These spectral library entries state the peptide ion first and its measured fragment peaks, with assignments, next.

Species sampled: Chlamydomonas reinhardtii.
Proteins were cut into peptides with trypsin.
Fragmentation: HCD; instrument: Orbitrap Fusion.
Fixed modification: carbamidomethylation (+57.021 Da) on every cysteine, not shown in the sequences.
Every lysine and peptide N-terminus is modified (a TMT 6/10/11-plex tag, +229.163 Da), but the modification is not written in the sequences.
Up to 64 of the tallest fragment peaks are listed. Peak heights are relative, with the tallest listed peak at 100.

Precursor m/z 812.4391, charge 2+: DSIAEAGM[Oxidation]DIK
173.149 1
173.462 1
173.482 2
230.170 10 tag ion
248.180 1
273.213 2
301.245 1
345.197 5 b1
376.276 6 y1
404.237 2 a2
432.230 6 b2
434.259 2
489.360 15 y2
505.333 3
517.320 4 a3
527.377 1
533.328 5
536.339 1
545.314 5 b3
546.783 1
604.384 2 y3
616.350 5 b4
641.416 2
687.424 1 y4-64
717.402 2 a5
744.444 5 y5-64
744.933 1
745.394 10 b5
771.432 3
780.439 100 parent-64^2+
791.435 1
803.431 4 parent-18^2+
804.921 3
808.447 1 y5
815.484 5 y6-64
816.434 6 b6
873.452 2 b7
879.493 2
926.489 1
944.527 3 y7-64
956.485 1 b8-64
995.503 1
1015.565 6 y8-64
1017.514 3
1032.522 1
1071.512 9 b9-64
1075.531 2
1079.564 1 y8
1092.553 7
1128.645 2 y9-64
1130.587 1
1135.511 3 b9
1184.602 2 b10-64
1215.688 3
1248.626 2
1330.704 2
1384.730 1
1387.739 1
1402.746 6
1404.754 5
1405.751 8
1466.746 2
1468.760 2
1469.764 5
Est. probability: 0.99

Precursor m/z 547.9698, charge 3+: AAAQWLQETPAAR
101.071 3 imm Q
120.081 4
136.076 2
159.092 48 imm W
170.060 3
173.462 2
173.481 4
175.119 7 y1
187.087 5
207.626 4 y4^2+
213.088 3
230.170 5 tag ion
242.151 4 int. LQ
272.177 4
301.209 4 b1
317.193 2 y3
320.681 3
356.704 3
365.217 2
367.230 2
372.246 8 b2
376.276 10
377.696 5 y7-18^2+
379.214 5
397.219 6 y4-17
414.246 24 y4
426.715 8
443.283 24 b3
460.308 10
462.235 5
471.265 5
473.330 3
475.344 10
480.314 2
498.270 2 y5-17
515.295 22 y5
543.345 10 a4
570.342 3
571.341 100 b4
577.322 2
588.444 5
626.325 6 y6-18
628.363 4
640.352 8
644.338 34 y6
713.443 4
719.467 3
727.896 2
728.379 3
729.427 11 a5
735.395 2
737.365 3
740.392 3 b5-17
741.449 6
754.383 7 y7-18
755.372 17 y7-17
757.421 52 b5
772.397 65 y7
850.445 2
870.509 12 b6
885.484 14 y8
923.460 3
939.511 4
1071.560 4 y9
Est. probability: 0.99